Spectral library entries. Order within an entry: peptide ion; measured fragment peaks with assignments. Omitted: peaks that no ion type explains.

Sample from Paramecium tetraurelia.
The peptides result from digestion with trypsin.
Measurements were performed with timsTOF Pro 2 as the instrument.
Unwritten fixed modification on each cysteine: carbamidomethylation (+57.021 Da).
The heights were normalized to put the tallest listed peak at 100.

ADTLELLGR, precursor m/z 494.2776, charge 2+
74.061 6 imm. T
84.045 5 imm. E-H2O
86.097 69 imm. L/I
159.076 5 a2
175.118 9 y1
187.070 22 b2
187.144 26 int. TL-CO
197.128 6 int. TL-H2O
215.138 8 int. TL
232.138 20 y2
243.131 5 int. LE
270.106 16 b3-H2O
288.118 26 b3
345.224 7 y3
458.308 49 y4
587.351 100 y5
700.433 34 y6
801.481 16 y7
Estimated confidence: confident